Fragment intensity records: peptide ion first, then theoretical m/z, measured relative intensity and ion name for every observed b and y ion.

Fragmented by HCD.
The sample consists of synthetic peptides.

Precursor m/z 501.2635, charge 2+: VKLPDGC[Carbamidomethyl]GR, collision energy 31
175.119 = 4% [y1]
228.171 = 24% [b2]
331.140 = 12% [y6++]
341.255 = 19% [b3]
387.682 = 5% [y7++]
449.193 = 22% [y4]
451.729 = 5% [y8++]
564.219 = 5% [y5]
661.272 = 100% [y6]
774.356 = 41% [y7]
902.451 = 1% [y8]

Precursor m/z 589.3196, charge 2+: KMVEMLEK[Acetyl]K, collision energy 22
147.113 = 13% [y1]
260.143 = 16% [b2]
317.218 = 46% [y2]
359.211 = 15% [b3]
446.261 = 11% [y3]
488.254 = 9% [b4]
559.345 = 13% [y4]
619.294 = 9% [b5]
690.385 = 26% [y5]
732.378 = 11% [b6]
819.428 = 35% [y6]
861.421 = 40% [b7]
918.496 = 84% [y7]
1031.526 = 21% [b8]
1049.537 = 100% [y8]

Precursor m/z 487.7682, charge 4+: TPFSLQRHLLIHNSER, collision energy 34
175.119 = 43% [y1]
199.108 = 18% [b2]
304.162 = 4% [y2]
321.651 = 57% [y5++]
323.175 = 14% [b8+++]
378.193 = 16% [y6++]
391.194 = 38% [y3]
434.735 = 7% [y7++]
468.260 = 10% [y11+++]
491.277 = 10% [y8++]
505.237 = 84% [y4]
505.955 = 8% [y12+++]
534.966 = 67% [y13+++]
540.801 = 9% [b9++]
546.292 = 4% [b5]
559.807 = 5% [y9++]
583.988 = 100% [y14+++]
597.343 = 9% [b10++]
616.339 = 19% [y15+++]
637.857 = 4% [y10++]
642.295 = 74% [y5]
674.351 = 5% [b6]
701.887 = 13% [y11++]
755.379 = 34% [y6]
758.429 = 19% [y12++]
801.945 = 55% [y13++]
868.464 = 18% [y7]
875.479 = 20% [y14++]
981.548 = 5% [y8]

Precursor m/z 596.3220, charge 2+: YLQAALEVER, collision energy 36
175.119 = 29% [y1]
277.155 = 21% [b2]
304.162 = 8% [y2]
323.182 = 2% [y5++]
403.230 = 29% [y3]
405.213 = 13% [b3]
476.250 = 3% [b4]
532.273 = 35% [y4]
645.357 = 38% [y5]
716.394 = 65% [y6]
787.431 = 100% [y7]
915.489 = 80% [y8]
1028.573 = 8% [y9]

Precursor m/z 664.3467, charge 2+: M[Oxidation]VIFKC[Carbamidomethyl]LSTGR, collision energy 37
175.119 = 52% [y1]
247.111 = 49% [b2]
360.195 = 27% [b3]
411.219 = 7% [y7++]
420.220 = 10% [y4]
484.753 = 18% [y8++]
533.304 = 26% [y5]
693.335 = 84% [y6]
821.430 = 57% [y7]
968.498 = 100% [y8]
1081.582 = 61% [y9]

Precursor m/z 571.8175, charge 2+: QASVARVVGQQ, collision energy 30
147.076 = 100% [y1]
200.103 = 16% [b2]
275.135 = 6% [y2]
287.135 = 13% [b3]
307.174 = 1% [b6++]
332.156 = 21% [y3]
386.203 = 5% [b4]
431.225 = 8% [y4]
434.754 = 2% [b9++]
457.241 = 1% [b5]
507.788 = 1% [y10++]
530.293 = 2% [y5]
613.342 = 11% [b6]
686.394 = 14% [y6]
712.410 = 18% [b7]
757.432 = 53% [y7]
811.478 = 64% [b8]
856.500 = 22% [y8]
868.500 = 20% [b9]
943.532 = 24% [y9]
996.559 = 30% [b10]
1014.569 = 8% [y10]

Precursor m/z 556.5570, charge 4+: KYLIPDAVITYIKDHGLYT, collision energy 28
120.066 = 13% [y1]
283.129 = 25% [y2]
292.166 = 4% [b2]
365.710 = 2% [b6++]
401.229 = 5% [b7++]
405.250 = 32% [b3]
441.903 = 2% [y11+++]
450.763 = 4% [b8++]
473.753 = 2% [y8++]
474.926 = 2% [y12+++]
518.334 = 100% [b4]
555.285 = 13% [y9++]
569.298 = 62% [y15+++]
590.293 = 2% [y5]
605.809 = 42% [y10++]
662.351 = 85% [y11++]
705.320 = 4% [y6]
711.885 = 24% [y12++]
730.413 = 37% [b6]
747.404 = 27% [y13++]
801.451 = 50% [b7]
804.917 = 22% [y14++]
833.415 = 11% [y7]
853.443 = 22% [y15++]
900.519 = 14% [b8]
946.499 = 10% [y8]
1109.563 = 9% [y9]
1210.610 = 8% [y10]
1323.694 = 3% [y11]

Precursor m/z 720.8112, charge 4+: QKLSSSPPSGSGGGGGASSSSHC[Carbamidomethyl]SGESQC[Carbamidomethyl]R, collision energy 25
257.161 = 1% [b2]
364.701 = 10% [b7++]
370.245 = 2% [b3]
413.227 = 3% [b8++]
456.743 = 5% [b9++]
457.277 = 1% [b4]
485.254 = 3% [b10++]
528.770 = 8% [b11++]
544.309 = 1% [b5]
550.240 = 3% [y4]
557.280 = 5% [b12++]
560.717 = 2% [y9++]
570.890 = 2% [y17+++]
585.791 = 6% [b13++]
589.897 = 3% [y18+++]
604.233 = 1% [y10++]
608.904 = 12% [y19+++]
614.302 = 15% [b14++]
631.341 = 18% [b6]
637.915 = 7% [y20+++]
642.813 = 4% [b15++]
647.749 = 3% [y11++]
656.922 = 8% [y21+++]
671.323 = 2% [b16++]
691.265 = 8% [y12++]
706.842 = 2% [b17++]
718.284 = 15% [y23+++]
728.394 = 4% [b7]
734.781 = 24% [y13++]
750.635 = 100% [y24+++]
770.299 = 8% [y14++]
779.645 = 5% [y25+++]
798.810 = 19% [y15++]
823.336 = 4% [y7]
827.321 = 21% [y16++]
855.831 = 29% [y17++]
875.361 = 3% [y28+++]
884.342 = 40% [y18++]
912.479 = 4% [b9]
912.853 = 50% [y19++]
956.369 = 17% [y20++]
969.500 = 4% [b10]
983.367 = 3% [y8]
984.880 = 19% [y21++]
1028.396 = 23% [y22++]
1056.532 = 3% [b11]
1076.922 = 24% [y23++]
1113.553 = 1% [b12]
1125.448 = 2% [y24++]

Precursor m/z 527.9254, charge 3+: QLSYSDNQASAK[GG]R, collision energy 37
175.119 = 21% [y1]
242.150 = 11% [b2]
329.182 = 4% [b3]
417.257 = 10% [y2]
488.294 = 26% [y3]
492.245 = 2% [b4]
575.326 = 100% [y4]
579.277 = 3% [b5]
646.363 = 69% [y5]
694.304 = 7% [b6]
774.422 = 10% [y6]
808.347 = 3% [b7]
888.465 = 5% [y7]
1003.492 = 3% [y8]
1090.524 = 7% [y9]

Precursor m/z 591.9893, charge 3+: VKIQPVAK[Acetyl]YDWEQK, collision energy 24
147.113 = 14% [y1]
228.171 = 12% [b2]
275.171 = 13% [y2]
283.687 = 8% [b5++]
333.221 = 11% [b6++]
341.255 = 3% [b3]
353.164 = 4% [y5++]
368.739 = 4% [b7++]
404.214 = 8% [y3]
434.695 = 17% [y6++]
453.792 = 31% [b8++]
469.313 = 33% [b4]
519.748 = 23% [y7++]
535.324 = 4% [b9++]
555.267 = 20% [y8++]
566.366 = 10% [b5]
590.293 = 35% [y4]
592.837 = 9% [b10++]
604.801 = 2% [y9++]
653.327 = 81% [y10++]
665.434 = 25% [b6]
685.877 = 2% [b11++]
705.320 = 64% [y5]
717.357 = 3% [y11++]
736.472 = 17% [b7]
750.398 = 4% [b12++]
773.899 = 1% [y12++]
814.428 = 5% [b13++]
837.946 = 3% [y13++]
868.384 = 100% [y6]
906.577 = 26% [b8]
1038.489 = 21% [y7]
1069.641 = 2% [b9]
1109.526 = 37% [y8]
1184.667 = 3% [b10]
1305.647 = 4% [y10]

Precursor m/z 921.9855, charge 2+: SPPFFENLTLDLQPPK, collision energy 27
147.113 = 2% [y1]
185.092 = 27% [b2]
244.166 = 8% [y2]
282.145 = 9% [b3]
341.218 = 100% [y3]
429.213 = 12% [b4]
469.277 = 5% [y4]
576.282 = 11% [b5]
582.361 = 8% [y5]
697.388 = 8% [y6]
705.324 = 9% [b6]
810.472 = 6% [y7]
819.367 = 3% [b7]
829.943 = 16% [y14++]
878.469 = 28% [y15++]
911.520 = 18% [y8]
932.451 = 7% [b8]
1024.604 = 6% [y9]
1033.499 = 2% [b9]
1138.647 = 12% [y10]
1146.583 = 2% [b10]
1261.610 = 4% [b11]
1267.689 = 13% [y11]
1374.694 = 2% [b12]
1414.758 = 11% [y12]
1502.753 = 8% [b13]
1561.826 = 5% [y13]
1658.879 = 23% [y14]

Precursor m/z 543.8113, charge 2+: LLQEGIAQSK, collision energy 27
147.113 = 4% [y1]
227.175 = 72% [b2]
234.145 = 21% [y2]
302.177 = 2% [y6++]
355.234 = 29% [b3]
362.203 = 15% [y3]
430.727 = 82% [y8++]
433.241 = 65% [y4]
484.277 = 11% [b4]
487.269 = 30% [y9++]
541.298 = 6% [b5]
546.325 = 10% [y5]
603.346 = 73% [y6]
654.382 = 4% [b6]
725.419 = 2% [b7]
732.389 = 87% [y7]
853.478 = 2% [b8]
860.447 = 100% [y8]
973.531 = 13% [y9]

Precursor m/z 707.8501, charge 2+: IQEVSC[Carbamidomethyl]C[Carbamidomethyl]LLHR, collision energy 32
175.119 = 38% [y1]
242.150 = 67% [b2]
312.178 = 28% [y2]
371.193 = 49% [b3]
425.262 = 20% [y3]
470.261 = 6% [b4]
473.223 = 8% [y7++]
522.758 = 3% [y8++]
538.346 = 11% [y4]
587.279 = 7% [y9++]
651.308 = 10% [y10++]
698.377 = 15% [y5]
858.407 = 29% [y6]
945.439 = 100% [y7]
1044.508 = 50% [y8]
1173.550 = 93% [y9]
1240.581 = 2% [b10]
1301.609 = 3% [y10]